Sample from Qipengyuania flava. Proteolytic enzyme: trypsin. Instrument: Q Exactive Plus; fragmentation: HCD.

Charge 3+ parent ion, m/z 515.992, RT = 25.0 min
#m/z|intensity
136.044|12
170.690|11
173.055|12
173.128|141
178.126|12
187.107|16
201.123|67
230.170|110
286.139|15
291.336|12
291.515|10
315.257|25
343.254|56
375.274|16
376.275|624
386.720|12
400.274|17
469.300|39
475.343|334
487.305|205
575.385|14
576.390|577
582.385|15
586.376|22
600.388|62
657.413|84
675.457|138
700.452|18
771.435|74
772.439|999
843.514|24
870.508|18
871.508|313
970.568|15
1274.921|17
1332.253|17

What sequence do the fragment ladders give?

The precursor at m/z 515.992, charge 3+, has a neutral mass of 1544.954 Da.

The y-ion series, read from the C-terminus, with a start of 19.018 (water plus a proton):
y1 376.275: +357.257 = K(+229.16)
y2 475.343: +99.068 = V
y3 576.390: +101.047 = T
y4 675.457: +99.067 = V
Subtract the last y ion from the whole peptide (MH+): 870.50 = an unread stretch

The b series is read from the N-terminus and starts from a proton (1.007):
b1 343.254: +342.247 = L/I with the terminal +229.16
b2 400.274: +57.020 = G
b3 487.305: +87.031 = S
b4 600.388: +113.083 = L/I
b5 657.413: +57.025 = G
b6 772.439: +115.026 = D
b7 871.508: +99.069 = V
b8 970.568: +99.060 = V
Last b ion to MH+ minus water: 557.38 = an unread stretch

Record: peptide [TMT6plex]-LGSIGDVVTVK[TMT6plex], matched; mass 1544.954 Da, calculated. The steps do not tell L from I, so the letters chosen there are not shown by the ladders.

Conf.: 99%
Fragment ions:
int(GD) 173.055
int(SI-28) 173.128
int(SI) 201.123
cleaved tag 230.170
int(IGD) 286.139
a1 315.257
b1 343.254
y1 376.275
b2 400.274
b3-18 469.300
y2 475.343
b3 487.305
y3 576.390
b4-18 582.385
b4 600.388
b5 657.413
y4 675.457
b6 772.439
a7 843.514
b7 871.508
b8 970.568